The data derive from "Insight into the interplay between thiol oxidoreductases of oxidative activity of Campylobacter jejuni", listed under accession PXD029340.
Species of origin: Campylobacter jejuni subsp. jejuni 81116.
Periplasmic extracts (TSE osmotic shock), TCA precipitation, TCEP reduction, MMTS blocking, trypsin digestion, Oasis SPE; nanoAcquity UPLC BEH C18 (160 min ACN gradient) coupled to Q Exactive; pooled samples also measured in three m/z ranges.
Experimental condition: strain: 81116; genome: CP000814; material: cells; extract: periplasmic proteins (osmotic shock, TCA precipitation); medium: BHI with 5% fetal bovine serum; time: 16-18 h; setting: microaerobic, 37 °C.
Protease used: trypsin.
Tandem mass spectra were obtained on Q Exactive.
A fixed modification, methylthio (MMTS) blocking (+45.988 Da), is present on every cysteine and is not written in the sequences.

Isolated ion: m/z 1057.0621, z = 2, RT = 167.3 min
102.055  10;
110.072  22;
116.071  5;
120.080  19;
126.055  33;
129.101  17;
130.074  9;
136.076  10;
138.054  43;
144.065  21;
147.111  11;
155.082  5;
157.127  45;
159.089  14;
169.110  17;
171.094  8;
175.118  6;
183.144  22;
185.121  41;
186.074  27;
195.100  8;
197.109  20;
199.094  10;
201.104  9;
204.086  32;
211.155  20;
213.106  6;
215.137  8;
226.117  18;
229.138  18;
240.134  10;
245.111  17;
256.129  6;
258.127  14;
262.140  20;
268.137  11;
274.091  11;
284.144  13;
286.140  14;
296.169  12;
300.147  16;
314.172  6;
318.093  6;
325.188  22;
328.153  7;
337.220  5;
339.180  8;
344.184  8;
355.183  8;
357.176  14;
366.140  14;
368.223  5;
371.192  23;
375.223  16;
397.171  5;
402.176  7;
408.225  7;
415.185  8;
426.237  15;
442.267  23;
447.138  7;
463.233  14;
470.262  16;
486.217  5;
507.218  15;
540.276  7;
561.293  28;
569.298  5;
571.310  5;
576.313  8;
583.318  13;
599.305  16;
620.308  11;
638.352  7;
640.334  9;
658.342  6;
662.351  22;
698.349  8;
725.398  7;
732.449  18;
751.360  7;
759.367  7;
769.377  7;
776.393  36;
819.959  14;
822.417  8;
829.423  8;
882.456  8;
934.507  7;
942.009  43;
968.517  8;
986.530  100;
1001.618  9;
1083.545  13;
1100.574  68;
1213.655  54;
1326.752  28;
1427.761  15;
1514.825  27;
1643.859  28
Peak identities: immonium E (102.06), y1-18 (129.10), y1 (147.11), immonium W (159.09), y2-17 (245.11), y2 (262.14), EGV internal (286.14), b3 (314.17), LNP internal (325.19), b4 (371.19), y3 (375.22), NTW internal (402.18), EGVE internal (415.19), PINT internal (426.24), a5 (442.27), b5 (470.26), a6 (571.31), b6 (599.31), y5 (662.35), PINTWL internal (725.40), y6-17 (759.37), b8-18 (769.38), y6 (776.39), b9-18 (882.46), y8-18 (968.52), y8 (986.53), y9-17 (1083.55), y9 (1100.57), y10 (1213.66), y11 (1326.75), y13 (1514.83), y14 (1643.86)
Leading candidate: ALEGVESTLLNPINTWLDK
Conf.: very strong, 99%
PTMs: none | Molecular formula: C95H153N23O31 | Backbone bonds with an ion: 13 of 18 | Precursor neutral mass: 2112.110 Da | Stretches of unproven order: A1-E3, S7-T8, P12-I13, T15-W16